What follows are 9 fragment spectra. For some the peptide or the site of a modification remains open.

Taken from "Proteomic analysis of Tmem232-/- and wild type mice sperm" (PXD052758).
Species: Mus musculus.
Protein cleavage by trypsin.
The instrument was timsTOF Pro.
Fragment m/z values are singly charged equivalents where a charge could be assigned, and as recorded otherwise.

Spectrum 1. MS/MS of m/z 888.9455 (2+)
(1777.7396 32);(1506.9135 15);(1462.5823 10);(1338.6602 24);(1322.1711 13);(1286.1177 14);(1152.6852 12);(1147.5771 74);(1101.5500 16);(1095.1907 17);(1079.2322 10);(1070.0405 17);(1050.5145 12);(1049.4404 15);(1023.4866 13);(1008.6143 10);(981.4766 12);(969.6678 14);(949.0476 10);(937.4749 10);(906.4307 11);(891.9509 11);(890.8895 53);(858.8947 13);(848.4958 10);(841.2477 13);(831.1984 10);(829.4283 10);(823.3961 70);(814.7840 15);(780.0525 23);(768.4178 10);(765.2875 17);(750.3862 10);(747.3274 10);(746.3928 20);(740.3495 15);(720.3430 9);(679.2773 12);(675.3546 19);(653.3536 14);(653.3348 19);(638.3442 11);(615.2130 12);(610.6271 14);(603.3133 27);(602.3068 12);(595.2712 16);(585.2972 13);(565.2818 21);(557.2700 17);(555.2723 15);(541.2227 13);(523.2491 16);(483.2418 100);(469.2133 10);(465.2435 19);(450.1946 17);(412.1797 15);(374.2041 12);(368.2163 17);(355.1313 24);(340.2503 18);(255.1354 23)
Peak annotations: 255.1354: b2 | 368.2163: b3 | 374.2041: internal LPY | 450.1946: y4 | 483.2418: b4 | 565.2818: y10-H2O^2 | 585.2972: internal PNLPY | 823.3961: y7 | 937.4749: b8-NH3 | 1050.5145: y9 | 1147.5771: y10
Match: [+26.0157]-LDLDFPNLPYLMDGK - 85%
Mods: an acetaldehyde adduct on the N-terminus
Calculated mass: 1775.8804 Da
Share of listed intensity explained: 31%
Source protein: Glutathione S-transferase Mu 5 (Gstm5, P48774)
Neutral mass: 1775.876 Da

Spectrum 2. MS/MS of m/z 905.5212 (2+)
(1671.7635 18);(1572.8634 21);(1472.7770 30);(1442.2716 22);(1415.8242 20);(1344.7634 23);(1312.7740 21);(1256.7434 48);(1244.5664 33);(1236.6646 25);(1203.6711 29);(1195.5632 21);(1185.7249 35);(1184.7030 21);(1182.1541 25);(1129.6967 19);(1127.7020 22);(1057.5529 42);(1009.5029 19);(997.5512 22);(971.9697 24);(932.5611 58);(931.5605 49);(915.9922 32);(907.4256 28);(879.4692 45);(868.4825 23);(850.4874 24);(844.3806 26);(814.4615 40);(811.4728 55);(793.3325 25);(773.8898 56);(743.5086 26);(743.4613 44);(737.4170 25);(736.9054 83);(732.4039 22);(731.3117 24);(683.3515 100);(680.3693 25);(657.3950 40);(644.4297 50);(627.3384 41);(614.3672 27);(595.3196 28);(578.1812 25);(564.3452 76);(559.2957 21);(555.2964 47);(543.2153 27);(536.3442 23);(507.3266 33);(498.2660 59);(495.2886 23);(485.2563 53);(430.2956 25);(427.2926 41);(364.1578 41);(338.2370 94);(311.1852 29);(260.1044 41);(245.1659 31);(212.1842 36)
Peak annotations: 427.2926: internal VTLL | 430.2956: y4 | 498.2660: b4 | 555.2964: b5 | 564.3452: y11^2 | 644.4297: y6 | 683.3515: b7 | 736.9054: y15^2 | 743.5086: y7 | 879.4692: b9 | 931.5605: y9 | 932.5611: y9 iso1 | 1127.7020: y11 | 1184.7030: y12 | 1312.7740: y14 | 1472.7770: y15
Match: [+26.0157]-VLVC[+57.0215]GAGPVGMVTLLVAK - 90%
Mods: an acetaldehyde adduct on the N-terminus and carbamidomethylation on C4
Calculated mass: 1809.0256 Da
Share of listed intensity explained: 33%
Source protein: Sorbitol dehydrogenase (Sord, Q64442)
Neutral mass: 1809.028 Da

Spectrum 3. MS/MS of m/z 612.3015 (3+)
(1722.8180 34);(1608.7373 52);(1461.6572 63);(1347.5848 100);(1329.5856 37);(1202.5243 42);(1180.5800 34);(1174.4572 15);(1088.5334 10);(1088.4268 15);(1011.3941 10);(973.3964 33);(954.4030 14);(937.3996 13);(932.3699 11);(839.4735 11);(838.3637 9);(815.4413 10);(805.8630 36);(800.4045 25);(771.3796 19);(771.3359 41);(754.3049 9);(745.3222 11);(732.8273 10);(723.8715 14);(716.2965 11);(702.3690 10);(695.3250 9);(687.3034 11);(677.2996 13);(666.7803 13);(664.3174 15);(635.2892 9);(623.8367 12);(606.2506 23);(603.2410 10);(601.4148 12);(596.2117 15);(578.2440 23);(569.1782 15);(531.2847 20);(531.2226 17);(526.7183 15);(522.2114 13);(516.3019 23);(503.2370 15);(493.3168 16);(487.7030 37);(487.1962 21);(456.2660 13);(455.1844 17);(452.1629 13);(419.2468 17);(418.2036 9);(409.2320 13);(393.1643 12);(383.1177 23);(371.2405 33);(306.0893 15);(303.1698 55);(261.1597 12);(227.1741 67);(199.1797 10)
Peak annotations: 199.1797: a2 | 227.1741: b2 | 418.2036: y3 | 487.1962: y8^2 | 754.3049: y6-NH3 | 771.3359: y6 | 973.3964: y8 | 1088.4268: y9 | 1461.6572: y12 | 1608.7373: y13
Match: ILFIFIDSDHTDN[+0.9840]QR - 20%; ILFIFIDSDHTDNQ[+0.9840]R - 20%
Neutral mass: 1833.883 Da

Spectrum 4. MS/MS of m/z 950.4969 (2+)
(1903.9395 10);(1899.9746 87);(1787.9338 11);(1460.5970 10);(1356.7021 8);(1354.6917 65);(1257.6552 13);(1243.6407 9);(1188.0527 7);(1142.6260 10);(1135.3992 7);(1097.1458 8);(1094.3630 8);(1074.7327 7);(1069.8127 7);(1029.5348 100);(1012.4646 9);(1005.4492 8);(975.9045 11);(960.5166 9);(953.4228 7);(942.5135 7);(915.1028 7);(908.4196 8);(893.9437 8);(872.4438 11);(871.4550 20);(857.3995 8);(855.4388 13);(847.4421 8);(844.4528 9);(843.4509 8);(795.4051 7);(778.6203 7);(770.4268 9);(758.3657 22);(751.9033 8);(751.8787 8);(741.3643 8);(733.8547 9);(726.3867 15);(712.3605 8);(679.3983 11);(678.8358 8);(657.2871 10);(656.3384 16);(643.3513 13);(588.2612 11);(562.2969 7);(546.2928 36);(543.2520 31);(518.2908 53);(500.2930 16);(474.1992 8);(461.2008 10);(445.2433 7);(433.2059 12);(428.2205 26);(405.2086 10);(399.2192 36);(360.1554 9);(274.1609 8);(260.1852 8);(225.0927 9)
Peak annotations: 360.1554: internal DFP | 399.2192: b4 | 428.2205: y4 | 433.2059: internal GLDF | 543.2520: y5 | 546.2928: b5 | 643.3513: b6 | 656.3384: y6 | 758.3657: b7 | 871.4550: b8 | 893.9437: y16^2 | 1029.5348: y9 | 1142.6260: y10 | 1257.6552: y11 | 1354.6917: y12 | 1899.9746: precursor
Match: LGLDFPN[+0.9840]LPYLIDGSHK - 99%
Mods: deamidation on N7
Calculated mass: 1898.9778 Da
Share of listed intensity explained: 51%
Neutral mass: 1898.979 Da

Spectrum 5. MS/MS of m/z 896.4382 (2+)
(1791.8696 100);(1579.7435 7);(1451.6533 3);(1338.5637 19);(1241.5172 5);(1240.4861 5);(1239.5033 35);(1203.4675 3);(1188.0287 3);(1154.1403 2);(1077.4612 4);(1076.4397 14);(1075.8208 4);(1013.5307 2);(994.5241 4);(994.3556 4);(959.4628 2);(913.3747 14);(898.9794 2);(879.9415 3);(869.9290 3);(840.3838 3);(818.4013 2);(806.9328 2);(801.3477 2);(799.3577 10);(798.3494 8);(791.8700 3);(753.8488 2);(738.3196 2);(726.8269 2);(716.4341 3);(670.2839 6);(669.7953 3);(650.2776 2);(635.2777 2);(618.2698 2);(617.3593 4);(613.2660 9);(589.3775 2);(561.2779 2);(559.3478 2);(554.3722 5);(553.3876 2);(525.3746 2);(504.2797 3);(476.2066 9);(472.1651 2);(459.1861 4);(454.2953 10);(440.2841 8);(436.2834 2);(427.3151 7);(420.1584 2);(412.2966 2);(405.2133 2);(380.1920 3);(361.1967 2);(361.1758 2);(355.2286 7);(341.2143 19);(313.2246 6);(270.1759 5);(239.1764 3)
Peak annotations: 270.1759: b3 | 313.2246: a4 | 341.2143: b4 | 361.1758: y3 | 436.2834: b5-H2O | 454.2953: b5 | 459.1861: y4-NH3 | 476.2066: y4 | 613.2660: y5 | 669.7953: y11^2 | 716.4341: b7 | 798.3494: y7 | 913.3747: y8 | 994.5241: b9 | 1076.4397: y9 | 1239.5033: y10 | 1338.5637: y11 | 1451.6533: y12 | 1579.7435: y14 | 1791.8696: precursor
Match: LVGAIVYYDGQHN[+0.9840]DAR - 98%
Mods: deamidation on N13
Calculated mass: 1790.8588 Da
Share of listed intensity explained: 66%
Source protein: Glycerol-3-phosphate dehydrogenase, mitochondrial (Gpd2, Q64521)
Neutral mass: 1790.862 Da

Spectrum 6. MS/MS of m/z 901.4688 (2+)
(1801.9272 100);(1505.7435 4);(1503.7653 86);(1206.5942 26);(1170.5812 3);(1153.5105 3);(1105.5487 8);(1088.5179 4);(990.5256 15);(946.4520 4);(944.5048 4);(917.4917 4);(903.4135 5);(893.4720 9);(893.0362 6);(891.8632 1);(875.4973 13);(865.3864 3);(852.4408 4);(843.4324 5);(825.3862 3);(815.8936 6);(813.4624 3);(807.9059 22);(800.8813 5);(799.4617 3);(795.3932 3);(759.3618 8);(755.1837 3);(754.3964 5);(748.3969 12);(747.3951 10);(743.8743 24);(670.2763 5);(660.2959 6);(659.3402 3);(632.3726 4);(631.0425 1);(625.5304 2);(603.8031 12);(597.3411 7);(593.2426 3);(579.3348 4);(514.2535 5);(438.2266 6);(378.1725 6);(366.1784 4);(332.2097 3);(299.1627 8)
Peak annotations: 514.2535: internal PSITD | 603.8031: y11^2 | 632.3726: y6 | 743.8743: y14-NH3^2 | 747.3951: y7 | 795.3932: b8-NH3 | 807.9059: y15-NH3^2 | 843.4324: y16-NH3^2 | 875.4973: y8 | 990.5256: y9 | 1088.5179: y10-NH3 | 1105.5487: y10 | 1206.5942: y11 | 1503.7653: y14 | 1801.9272: precursor
Match: VAQPSITDN[+0.9840]KDGTVTVR - 90%
Mods: deamidation on N9
Calculated mass: 1800.9218 Da
Share of listed intensity explained: 68%
Source protein: Filamin-A (Flna, Q8BTM8)
Neutral mass: 1800.923 Da

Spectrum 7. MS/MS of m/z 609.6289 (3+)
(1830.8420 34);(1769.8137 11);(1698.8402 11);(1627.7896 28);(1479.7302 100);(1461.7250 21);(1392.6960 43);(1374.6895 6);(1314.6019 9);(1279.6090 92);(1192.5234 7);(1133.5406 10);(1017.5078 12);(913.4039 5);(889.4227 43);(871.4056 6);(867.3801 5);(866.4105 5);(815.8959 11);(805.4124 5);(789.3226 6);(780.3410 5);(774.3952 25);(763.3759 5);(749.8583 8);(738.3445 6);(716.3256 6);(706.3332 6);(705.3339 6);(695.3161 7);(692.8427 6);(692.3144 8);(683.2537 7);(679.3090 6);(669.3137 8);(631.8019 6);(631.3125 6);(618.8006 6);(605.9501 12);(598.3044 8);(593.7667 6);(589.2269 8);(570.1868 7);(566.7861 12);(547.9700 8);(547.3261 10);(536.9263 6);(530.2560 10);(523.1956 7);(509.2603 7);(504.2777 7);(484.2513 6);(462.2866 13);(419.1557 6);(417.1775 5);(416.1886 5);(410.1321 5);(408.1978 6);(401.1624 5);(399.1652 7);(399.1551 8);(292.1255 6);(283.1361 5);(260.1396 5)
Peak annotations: 417.1775: b4-H2O | 462.2866: y4 | 504.2777: internal LFDK | 509.2603: y10^2 | 530.2560: b5-H2O | 631.3125: y12-H2O^2 | 631.8019: y12-NH3^2 | 774.3952: y8 | 871.4056: y9-H2O | 889.4227: y9 | 1017.5078: y10 | 1279.6090: y12 | 1374.6895: y13-H2O | 1392.6960: y13 | 1461.7250: y14-H2O | 1479.7302: y14
Match: EAFSLFDKDGDGT[-18.0106]ITTK - 45%; EAFSLFDKDGD[-18.0106]GTITTK - 35%
Neutral mass: 1825.865 Da

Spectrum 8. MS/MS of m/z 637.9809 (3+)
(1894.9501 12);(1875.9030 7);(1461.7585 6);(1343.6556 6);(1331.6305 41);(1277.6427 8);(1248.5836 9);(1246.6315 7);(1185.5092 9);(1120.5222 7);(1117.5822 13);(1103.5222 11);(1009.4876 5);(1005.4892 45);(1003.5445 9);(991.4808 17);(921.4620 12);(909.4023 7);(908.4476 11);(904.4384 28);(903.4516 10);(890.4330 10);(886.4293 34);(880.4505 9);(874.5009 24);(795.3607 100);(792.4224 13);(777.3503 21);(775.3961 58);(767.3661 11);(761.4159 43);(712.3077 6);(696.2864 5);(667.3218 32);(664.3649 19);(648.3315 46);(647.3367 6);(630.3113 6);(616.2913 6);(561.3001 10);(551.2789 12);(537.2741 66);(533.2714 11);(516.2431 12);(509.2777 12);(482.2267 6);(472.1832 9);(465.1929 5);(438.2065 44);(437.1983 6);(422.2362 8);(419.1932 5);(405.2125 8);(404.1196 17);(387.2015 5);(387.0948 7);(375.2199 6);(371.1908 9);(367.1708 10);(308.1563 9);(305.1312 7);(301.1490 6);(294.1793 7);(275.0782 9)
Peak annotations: 294.1793: y2 | 301.1490: internal TQA | 367.1708: b3 | 371.1908: internal EQL | 405.2125: y3-NH3 | 422.2362: y3 | 438.2065: b4 | 509.2777: a5 | 533.2714: y4-H2O | 537.2741: b5 | 551.2789: y4 | 647.3367: y5-NH3 | 664.3649: y5 | 767.3661: a7 | 775.3961: y6-NH3 | 777.3503: b7-H2O | 792.4224: y6 | 795.3607: b7 | 880.4505: a8 | 890.4330: b8-H2O | 903.4516: y7-H2O | 904.4384: y7-NH3 | 908.4476: b8 | 921.4620: y7 | 991.4808: b9 | 1117.5822: y9 | 1120.5222: b10 | 1246.6315: y10 | 1248.5836: b11 | 1343.6556: b12-H2O
Match: HTQAVEELT[-18.0106]EQLEQFK - 75%; HTQAVEELTE[-18.0106]QLEQFK - 10%
Source protein: Myosin-11 (Myh11, O08638)
Neutral mass: 1910.921 Da

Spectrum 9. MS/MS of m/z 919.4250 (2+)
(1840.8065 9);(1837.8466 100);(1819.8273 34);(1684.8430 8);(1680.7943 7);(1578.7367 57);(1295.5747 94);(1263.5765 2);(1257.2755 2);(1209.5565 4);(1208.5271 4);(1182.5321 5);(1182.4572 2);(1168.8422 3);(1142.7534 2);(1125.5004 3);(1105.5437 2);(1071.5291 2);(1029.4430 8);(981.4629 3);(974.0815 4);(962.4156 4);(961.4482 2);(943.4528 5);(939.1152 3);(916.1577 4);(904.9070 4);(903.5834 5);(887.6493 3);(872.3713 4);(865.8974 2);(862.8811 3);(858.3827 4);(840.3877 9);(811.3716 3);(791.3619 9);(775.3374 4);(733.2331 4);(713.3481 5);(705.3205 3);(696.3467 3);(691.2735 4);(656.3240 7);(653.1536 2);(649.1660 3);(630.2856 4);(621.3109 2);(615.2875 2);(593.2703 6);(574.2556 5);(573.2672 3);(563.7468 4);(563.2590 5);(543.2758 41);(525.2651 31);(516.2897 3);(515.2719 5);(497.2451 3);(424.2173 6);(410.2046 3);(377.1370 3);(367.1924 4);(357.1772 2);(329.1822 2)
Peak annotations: 525.2651: b6-H2O | 543.2758: b6 | 563.2590: y11^2 | 573.2672: y5 | 630.2856: y6 | 656.3240: b7 | 713.3481: b8 | 840.3877: y17^2 | 858.3827: y8 | 1125.5004: y11 | 1182.5321: y12 | 1295.5747: y13 | 1578.7367: y16 | 1837.8466: precursor
Match: TGTP[+15.9949]GLP[+15.9949]GPP[+15.9949]GPMGP[+15.9949]P[+15.9949]GDR - 30%
Neutral mass: 1836.835 Da